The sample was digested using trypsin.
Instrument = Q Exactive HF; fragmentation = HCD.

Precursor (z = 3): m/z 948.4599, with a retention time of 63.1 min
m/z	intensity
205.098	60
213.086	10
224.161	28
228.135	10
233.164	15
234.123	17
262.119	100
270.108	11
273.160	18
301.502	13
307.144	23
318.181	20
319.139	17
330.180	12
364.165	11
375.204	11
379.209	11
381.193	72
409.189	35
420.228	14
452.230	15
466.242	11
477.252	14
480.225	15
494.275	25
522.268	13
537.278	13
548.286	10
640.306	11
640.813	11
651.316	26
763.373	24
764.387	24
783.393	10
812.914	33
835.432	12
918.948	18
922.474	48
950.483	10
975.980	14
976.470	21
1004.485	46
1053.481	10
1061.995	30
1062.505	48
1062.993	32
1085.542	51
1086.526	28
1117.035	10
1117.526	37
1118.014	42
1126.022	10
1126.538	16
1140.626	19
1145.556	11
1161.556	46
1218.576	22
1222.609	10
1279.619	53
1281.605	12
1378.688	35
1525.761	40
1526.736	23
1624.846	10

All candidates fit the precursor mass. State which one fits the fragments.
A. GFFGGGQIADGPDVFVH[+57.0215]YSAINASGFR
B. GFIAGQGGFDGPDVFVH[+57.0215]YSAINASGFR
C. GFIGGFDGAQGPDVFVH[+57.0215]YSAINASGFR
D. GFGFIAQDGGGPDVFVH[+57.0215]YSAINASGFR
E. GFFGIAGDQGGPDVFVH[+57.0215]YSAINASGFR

Candidate D. The matched b and y ions number 18 for A, 17 for B, 18 for C, 24 for D and 21 for E.

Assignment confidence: high, 90%
Labelled peaks: 379.21 = y3, 466.24 = y4, 537.28 = y5, 651.32 = y6, 835.43 = y8, 922.47 = y9, 1085.54 = y10, 1279.62 = y11, 640.31 = y11++, 1378.69 = y12, 1525.76 = y13, 763.37 = y13++, 1624.85 = y14, 812.91 = y14++, 918.95 = y16++, 975.98 = y18++, 1004.49 = y19++, 1062.00 = y20++, 1126.02 = y21++, 1161.56 = y22++, 205.10 = b2, 262.12 = b3, 409.19 = b4, 522.27 = b5, 1053.48 = y20-NH3++, 1117.04 = y21-H2O++, 1117.53 = y21-NH3++, 234.12 = a3, 381.19 = a4, 494.28 = a5, 213.09 = internal PD, 228.14 = internal IN, 270.11 = internal GPD, 318.18 = internal GFI, 640.81 = y11++ iso1, 1062.51 = y20++ iso1